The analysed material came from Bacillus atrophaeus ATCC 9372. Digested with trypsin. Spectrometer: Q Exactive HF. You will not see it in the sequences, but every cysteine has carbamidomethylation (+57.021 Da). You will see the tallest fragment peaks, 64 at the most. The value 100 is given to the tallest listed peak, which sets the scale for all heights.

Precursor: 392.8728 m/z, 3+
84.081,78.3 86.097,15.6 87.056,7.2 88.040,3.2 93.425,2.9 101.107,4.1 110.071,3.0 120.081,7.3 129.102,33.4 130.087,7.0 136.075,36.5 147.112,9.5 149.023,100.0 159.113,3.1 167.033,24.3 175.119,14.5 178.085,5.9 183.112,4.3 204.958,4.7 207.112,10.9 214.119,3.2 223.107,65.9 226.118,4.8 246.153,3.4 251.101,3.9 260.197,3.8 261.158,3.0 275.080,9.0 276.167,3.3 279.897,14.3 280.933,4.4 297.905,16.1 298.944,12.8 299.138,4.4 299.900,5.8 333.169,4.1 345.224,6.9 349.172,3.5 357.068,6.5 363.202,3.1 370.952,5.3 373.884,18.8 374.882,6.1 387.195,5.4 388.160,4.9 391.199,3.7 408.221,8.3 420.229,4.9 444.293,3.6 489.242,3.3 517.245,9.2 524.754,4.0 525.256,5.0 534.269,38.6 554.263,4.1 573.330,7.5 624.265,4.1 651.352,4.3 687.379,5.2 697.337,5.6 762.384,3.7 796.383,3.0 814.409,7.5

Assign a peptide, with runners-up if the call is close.
KAYYDKFNK (almost certain)

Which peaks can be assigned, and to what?
84.081 Imm-K-NH3 | 87.056 Imm-N | 88.040 Imm-D | 101.107 a1 | 120.081 Imm-F | 129.102 y1-H2O | 130.087 y1-NH3 | 136.075 Imm-Y | 147.112 y1 | 183.112 b2-NH3 | 261.158 y2 | 363.202 b3 | 387.195 p-NH3+++ | 391.199 y3-NH3 | 408.221 y3 | 489.242 y7++ | 524.754 y8++ | 525.256 y8++ isotope | 624.265 b5-NH3 | 651.352 y5 | 814.409 y6

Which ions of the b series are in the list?
b3.

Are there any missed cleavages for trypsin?
The peptide has 2, after K1 and K6.

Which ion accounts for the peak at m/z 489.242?
m/z 489.242, ion y7++, the last 7 residues (YYDKFNK), charge 2+.

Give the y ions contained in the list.
y1, y2, y3, y5, y6, y7 and y8.